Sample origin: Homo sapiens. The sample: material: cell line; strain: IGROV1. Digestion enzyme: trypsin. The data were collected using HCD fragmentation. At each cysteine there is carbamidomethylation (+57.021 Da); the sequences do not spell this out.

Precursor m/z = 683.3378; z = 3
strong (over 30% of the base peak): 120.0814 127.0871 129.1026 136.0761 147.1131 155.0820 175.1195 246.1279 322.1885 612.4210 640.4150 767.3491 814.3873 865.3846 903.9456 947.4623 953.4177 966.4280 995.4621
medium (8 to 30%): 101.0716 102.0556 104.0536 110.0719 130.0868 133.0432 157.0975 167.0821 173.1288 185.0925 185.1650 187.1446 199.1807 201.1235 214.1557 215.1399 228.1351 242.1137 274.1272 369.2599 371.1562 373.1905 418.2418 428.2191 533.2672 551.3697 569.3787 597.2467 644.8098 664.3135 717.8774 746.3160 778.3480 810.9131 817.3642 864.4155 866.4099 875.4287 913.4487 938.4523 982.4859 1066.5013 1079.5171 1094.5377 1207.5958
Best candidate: GPSGEADRLVLGEGLCDFR - confident, 99%
Mods: only the fixed ones
Formula: C86H138N26O30S
Calculated mass: 2046.9793 Da
Precursor error: +6.0 ppm
Intensity explained: 45%
Bonds covered: 11 of 18
Species: Homo sapiens
Observed mass: 2046.992 Da
Order taken from the database: G1-P2, A6-D7, R8-V10, G12-E13, G14-L15, C16-D17
Assignments: 175.1195 is y(1), 322.1885 is y(2), 597.2467 is y(4), 767.3491 is y(6), 953.4177 is y(8), 1066.5013 is y(9), 717.8774 is y(12)++, 810.9131 is y(14)++, 875.4287 is y(15)++, 903.9456 is y(16)++, 947.4623 is y(17)++, 155.0820 is b(2), 242.1137 is b(3), 938.4523 is y(17)-H2O++, 866.4099 is b(9)-NH3, 127.0871 is a(2), 157.0975 is int PS-CO, 167.0821 is int PS-H2O, 185.0925 is int PS, 369.2599 is int RLV, 371.1562 is int PSGE, 102.0556 is immonium E, 120.0814 is immonium F, 133.0432 is immonium C(cam)